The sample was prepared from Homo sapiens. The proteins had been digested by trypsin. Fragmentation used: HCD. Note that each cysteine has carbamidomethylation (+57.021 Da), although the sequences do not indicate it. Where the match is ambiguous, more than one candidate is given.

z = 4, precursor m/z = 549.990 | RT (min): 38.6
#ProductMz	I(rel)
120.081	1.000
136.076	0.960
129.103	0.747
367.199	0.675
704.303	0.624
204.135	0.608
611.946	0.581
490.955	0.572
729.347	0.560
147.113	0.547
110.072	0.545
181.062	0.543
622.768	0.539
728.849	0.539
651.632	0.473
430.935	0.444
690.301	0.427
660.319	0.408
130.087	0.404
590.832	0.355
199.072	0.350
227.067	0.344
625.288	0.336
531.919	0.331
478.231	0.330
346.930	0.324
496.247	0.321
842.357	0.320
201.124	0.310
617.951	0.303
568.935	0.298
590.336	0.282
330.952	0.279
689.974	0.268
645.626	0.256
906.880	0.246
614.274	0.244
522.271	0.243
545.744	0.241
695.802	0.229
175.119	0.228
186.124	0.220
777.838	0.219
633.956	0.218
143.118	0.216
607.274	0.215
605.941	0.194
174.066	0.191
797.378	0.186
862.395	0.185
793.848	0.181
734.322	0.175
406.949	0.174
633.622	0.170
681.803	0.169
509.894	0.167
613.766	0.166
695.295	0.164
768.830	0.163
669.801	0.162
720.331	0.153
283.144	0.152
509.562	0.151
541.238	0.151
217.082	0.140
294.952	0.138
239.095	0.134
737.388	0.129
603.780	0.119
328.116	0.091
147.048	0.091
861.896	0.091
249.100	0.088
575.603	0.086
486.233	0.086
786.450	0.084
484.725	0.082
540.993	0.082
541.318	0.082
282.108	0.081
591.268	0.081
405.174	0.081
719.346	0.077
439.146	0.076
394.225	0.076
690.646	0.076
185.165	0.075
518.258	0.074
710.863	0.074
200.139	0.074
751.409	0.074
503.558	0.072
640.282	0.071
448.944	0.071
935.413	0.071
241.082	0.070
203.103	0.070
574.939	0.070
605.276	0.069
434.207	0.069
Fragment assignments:
  120.081 immonium F
  136.076 immonium Y
  129.103 y(1)-H2O
  367.199 y(3)
  704.303 b(11)-H2O^2+
  204.135 y(2)
  729.347 y(11)^2+ 13C
  147.113 y(1)
  110.072 immonium H
  622.768 b(10)-H2O^2+
  728.849 y(11)^2+
  651.632 y(15)^3+
  660.319 y(10)^2+
  130.087 y(1)-NH3
  227.067 b(2)-H2O
  625.288 y(5)
  531.919 y(12)^3+
  478.231 y(4)-H2O
  496.247 y(4)
  842.357 b(13)-H2O^2+
  617.951 y(14)^3+
  689.974 y(16)^3+
  906.880 b(14)-H2O^2+
  186.124 y(2)-H2O
  777.838 b(12)-H2O^2+
  607.274 y(5)-H2O
  797.378 y(12)^2+
  862.395 y(13)^2+ 13C
  720.331 y(11)-NH3^2+
  217.082 a(2)
  603.780 y(9)^2+
  328.116 b(3)-H2O
  861.896 y(13)^2+
  486.233 y(11)^3+
  935.413 y(7)
  574.939 y(13)^3+
Candidate sequences:
1) EDTEEHHLRDYFEEYGK [70%]
2) EDTEEHHLRDYFEQ(deam)YGK [20%]
Neutral mass: 2195.931 Da